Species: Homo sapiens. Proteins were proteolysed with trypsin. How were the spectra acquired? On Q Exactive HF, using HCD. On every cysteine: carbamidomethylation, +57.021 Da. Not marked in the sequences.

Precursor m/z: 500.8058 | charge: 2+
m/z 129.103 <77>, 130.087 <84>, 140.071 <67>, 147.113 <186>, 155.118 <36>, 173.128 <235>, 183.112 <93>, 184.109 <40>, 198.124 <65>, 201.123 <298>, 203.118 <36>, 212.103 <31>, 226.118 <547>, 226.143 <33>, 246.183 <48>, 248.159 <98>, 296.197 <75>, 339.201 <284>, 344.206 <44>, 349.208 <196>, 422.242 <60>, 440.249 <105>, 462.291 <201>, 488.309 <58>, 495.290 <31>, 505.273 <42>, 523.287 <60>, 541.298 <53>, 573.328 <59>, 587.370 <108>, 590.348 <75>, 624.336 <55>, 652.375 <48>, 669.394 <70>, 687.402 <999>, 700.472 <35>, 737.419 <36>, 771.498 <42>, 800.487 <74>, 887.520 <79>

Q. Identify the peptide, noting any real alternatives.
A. LSIPQITTK 99%

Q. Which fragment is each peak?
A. y1 = 147.11, y2 = 248.16, y3 = 349.21, y4 = 462.29, y5 = 590.35, y6 = 687.40, y6++ = 344.21, y7 = 800.49, y8 = 887.52, b2 = 201.12, y1-H2O = 129.10, y1-NH3 = 130.09, y5-NH3 = 573.33, y6-H2O = 669.39, b2-H2O = 183.11, b3-H2O = 296.20, a2 = 173.13, PQ-CO internal = 198.12, PQ internal = 226.12, IPQ internal = 339.20, PQIT internal = 440.25, PQITT internal = 541.30

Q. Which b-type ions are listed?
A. b2.

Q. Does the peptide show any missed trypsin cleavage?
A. No missed sites.

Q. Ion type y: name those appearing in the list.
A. y1, y2, y3, y4, y5, y6, y7 and y8.